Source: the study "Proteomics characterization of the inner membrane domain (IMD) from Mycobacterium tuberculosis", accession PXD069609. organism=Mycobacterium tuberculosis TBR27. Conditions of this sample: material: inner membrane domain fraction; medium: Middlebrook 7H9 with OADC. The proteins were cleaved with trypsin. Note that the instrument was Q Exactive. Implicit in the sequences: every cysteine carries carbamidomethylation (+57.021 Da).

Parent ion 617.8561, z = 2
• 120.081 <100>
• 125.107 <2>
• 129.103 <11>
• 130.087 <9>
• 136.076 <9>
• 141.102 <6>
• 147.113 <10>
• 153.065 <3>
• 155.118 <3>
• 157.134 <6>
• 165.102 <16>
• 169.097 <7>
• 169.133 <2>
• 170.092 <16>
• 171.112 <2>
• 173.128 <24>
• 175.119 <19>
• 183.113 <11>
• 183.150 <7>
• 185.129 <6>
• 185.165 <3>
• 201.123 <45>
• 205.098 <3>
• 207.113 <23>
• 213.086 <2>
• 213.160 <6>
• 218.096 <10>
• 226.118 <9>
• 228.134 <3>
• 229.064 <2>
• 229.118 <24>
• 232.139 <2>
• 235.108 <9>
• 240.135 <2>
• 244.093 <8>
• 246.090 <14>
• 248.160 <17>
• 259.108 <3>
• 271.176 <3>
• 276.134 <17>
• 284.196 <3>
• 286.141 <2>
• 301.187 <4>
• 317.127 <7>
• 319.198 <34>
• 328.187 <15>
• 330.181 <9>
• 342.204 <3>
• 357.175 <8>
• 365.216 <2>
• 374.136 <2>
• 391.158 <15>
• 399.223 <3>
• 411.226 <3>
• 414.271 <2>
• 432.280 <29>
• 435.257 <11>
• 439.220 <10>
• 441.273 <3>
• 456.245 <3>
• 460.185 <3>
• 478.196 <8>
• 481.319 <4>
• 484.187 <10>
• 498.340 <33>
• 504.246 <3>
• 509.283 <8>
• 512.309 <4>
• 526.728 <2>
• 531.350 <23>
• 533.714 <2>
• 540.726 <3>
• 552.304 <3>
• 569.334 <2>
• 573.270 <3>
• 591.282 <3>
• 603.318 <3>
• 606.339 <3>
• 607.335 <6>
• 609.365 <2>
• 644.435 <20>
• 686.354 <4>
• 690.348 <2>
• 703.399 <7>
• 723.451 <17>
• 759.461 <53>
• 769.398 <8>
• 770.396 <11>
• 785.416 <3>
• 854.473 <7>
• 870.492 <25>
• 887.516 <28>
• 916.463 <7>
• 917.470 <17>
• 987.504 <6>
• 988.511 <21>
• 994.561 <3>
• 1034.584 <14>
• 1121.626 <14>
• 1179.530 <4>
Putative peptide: LSFQDIVIATK 0.99
Calculated mass: 1233.6969 Da
Precursor mass error: +0.6 ppm
Share of listed intensity explained: 65%
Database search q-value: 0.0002
Order not fixed by the main ion series: none
Peak identities:
147.113: y1
248.160: y2
319.198: y3
432.280: y4
531.350: y5
644.435: y6
759.461: y7
887.516: y8
1034.584: y9
1121.626: y10
201.123: b2
591.282: b5
129.103: y1-H2O
130.087: y1-NH3
301.187: y3-H2O
414.271: y4-H2O
870.492: y8-NH3
435.257: y8-H2O^2
509.283: y9-NH3^2
552.304: y10-H2O^2
183.113: b2-H2O
330.181: b3-H2O
573.270: b5-H2O
686.354: b6-H2O
785.416: b7-H2O
173.128: a2
157.134: int(IA-CO)
185.129: int(IA)
185.165: int(IV-CO)
207.113: int(SF-CO)
213.160: int(IV)
229.118: int(DI)
235.108: int(SF)
244.093: int(QD)
276.134: int(FQ)
284.196: int(VIA)
328.187: int(DIV)
357.175: int(QDI)
391.158: int(FQD)
441.273: int(DIVI)
456.245: int(QDIV)
478.196: int(SFQD)
504.246: int(FQDI)
120.081: Imm-F